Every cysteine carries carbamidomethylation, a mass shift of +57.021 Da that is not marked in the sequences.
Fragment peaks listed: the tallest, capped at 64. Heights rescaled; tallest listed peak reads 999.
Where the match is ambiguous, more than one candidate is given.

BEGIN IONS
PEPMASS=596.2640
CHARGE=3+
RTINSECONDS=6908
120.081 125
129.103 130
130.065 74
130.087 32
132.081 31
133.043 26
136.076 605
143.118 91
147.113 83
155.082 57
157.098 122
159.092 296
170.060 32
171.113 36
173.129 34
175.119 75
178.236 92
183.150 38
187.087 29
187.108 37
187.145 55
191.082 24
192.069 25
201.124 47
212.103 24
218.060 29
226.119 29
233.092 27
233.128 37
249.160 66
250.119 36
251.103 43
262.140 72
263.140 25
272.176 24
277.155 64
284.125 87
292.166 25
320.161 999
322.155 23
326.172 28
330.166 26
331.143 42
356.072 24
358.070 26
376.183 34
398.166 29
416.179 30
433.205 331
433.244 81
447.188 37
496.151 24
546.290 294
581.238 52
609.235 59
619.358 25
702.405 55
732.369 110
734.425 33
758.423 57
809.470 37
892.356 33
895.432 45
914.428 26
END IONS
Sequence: N(deam)YCGLPGEYWLGNDK
Reliability: 98%
Also possible: none
Mods: deamidation on N1; Share of listed intensity explained: 46%; Backbone bonds with an ion: 9 of 14; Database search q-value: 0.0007; Measured neutral mass: 1785.770 Da
Fragment annotation: 129.10 (y1-H2O) | 130.09 (y1-NH3) | 133.04 (imm(C(cam))) | 136.08 (imm(Y)) | 147.11 (y1) | 159.09 (imm(W)) | 251.10 (a2) | 262.14 (y2) | 284.13 (internal PGE) | 331.14 (internal CGL) | 376.18 (y3) | 416.18 (y4-NH3) | 433.21 (y4) | 447.19 (internal PGEY) | 496.15 (b4) | 546.29 (y5) | 581.24 (a5) | 609.24 (b5) | 732.37 (y6) | 892.36 (b8) | 895.43 (y7)

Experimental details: Species sampled: Homo sapiens. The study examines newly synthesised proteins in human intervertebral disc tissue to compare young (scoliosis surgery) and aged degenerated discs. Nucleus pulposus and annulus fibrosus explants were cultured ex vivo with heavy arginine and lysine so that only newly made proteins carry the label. Sample conditions: material: nucleus pulposus; treatment: ex vivo explant culture with heavy arginine and lysine in hypoxia (1% oxygen); time: 7 days; medium: arginine- and lysine-free alpha-MEM with 10% dialysed FBS, Arg6 and Lys4. Protein cleavage by trypsin. Acquired on Orbitrap Fusion Lumos with HCD.